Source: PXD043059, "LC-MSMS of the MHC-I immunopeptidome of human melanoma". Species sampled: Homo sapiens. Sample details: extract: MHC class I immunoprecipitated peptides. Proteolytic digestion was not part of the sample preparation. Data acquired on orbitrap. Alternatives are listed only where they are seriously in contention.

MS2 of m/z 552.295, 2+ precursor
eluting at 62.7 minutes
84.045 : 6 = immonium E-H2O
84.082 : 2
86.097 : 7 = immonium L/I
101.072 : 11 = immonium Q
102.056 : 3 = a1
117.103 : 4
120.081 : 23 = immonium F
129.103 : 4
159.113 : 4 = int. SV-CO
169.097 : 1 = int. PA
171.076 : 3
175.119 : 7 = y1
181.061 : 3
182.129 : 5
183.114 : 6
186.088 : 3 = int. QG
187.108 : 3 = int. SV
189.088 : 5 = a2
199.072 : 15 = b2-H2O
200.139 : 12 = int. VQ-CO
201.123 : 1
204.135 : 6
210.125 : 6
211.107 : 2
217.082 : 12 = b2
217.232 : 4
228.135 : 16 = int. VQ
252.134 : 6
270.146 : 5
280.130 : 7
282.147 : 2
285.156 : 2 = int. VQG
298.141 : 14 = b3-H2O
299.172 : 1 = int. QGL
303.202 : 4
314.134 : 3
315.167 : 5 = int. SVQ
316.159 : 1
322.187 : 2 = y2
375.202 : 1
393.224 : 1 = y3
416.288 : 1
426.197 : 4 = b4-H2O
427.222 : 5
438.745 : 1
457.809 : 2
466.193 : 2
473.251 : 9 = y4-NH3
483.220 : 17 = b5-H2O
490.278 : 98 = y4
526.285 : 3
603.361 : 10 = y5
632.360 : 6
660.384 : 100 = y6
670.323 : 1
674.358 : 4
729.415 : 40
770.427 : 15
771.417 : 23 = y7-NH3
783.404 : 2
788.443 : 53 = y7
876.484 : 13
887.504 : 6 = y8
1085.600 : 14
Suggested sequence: ESVQGLPAFR, probability 99%
Elemental formula: C49H78N14O15
Calculated monoisotopic mass: 1102.5771 Da
Share of listed intensity explained: 72%
Bond coverage: 8 of 9
From protein: Lysosome membrane protein 2 (SCARB2, Q14108)
Organism: Homo sapiens